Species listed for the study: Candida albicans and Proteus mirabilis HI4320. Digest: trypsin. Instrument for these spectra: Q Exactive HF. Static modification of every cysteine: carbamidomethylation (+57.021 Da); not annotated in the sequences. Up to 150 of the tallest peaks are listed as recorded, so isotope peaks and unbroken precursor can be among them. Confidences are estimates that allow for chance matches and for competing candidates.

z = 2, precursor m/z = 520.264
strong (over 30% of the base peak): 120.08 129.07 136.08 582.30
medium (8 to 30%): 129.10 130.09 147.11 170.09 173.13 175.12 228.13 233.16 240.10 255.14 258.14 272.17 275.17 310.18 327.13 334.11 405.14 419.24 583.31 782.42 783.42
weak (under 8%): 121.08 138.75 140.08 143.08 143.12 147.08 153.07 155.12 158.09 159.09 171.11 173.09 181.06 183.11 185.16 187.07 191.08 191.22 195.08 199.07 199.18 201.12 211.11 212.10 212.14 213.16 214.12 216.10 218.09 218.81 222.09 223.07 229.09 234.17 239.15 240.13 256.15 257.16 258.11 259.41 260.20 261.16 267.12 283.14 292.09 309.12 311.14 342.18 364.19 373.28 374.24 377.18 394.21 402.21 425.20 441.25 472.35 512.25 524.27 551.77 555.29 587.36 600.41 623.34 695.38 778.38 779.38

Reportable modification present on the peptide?
The answer is no.

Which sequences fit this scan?
EQSIYFPR
Probability correct: 0.99
Also possible: none

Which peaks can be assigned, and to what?
  120.08 immonium F
  121.08 immonium F 13C
  136.08 immonium Y
  158.09 y1-NH3
  173.13 int. SI-CO
  175.12 y1
  183.11 int. SI-H2O
  201.12 int. SI
  216.10 int. QS
  240.10 b2-H2O
  255.14 y2-NH3
  256.15 y2-NH3 13C
  272.17 y2
  283.14 y4-NH3++
  311.14 int. YF
  327.13 b3-H2O
  364.19 int. SIY
  402.21 y3-NH3
  419.24 y3
  582.30 y4
  583.31 y4 13C
  695.38 y5
  782.42 y6
  783.42 y6 13C
Probable second peptide in the scan: INNVQVILK, 2+, precursor 520.83. Ions: y1 147.11, b2 228.13, y2 260.20, b3 342.18, y3 373.28, y4 472.35, y5 600.41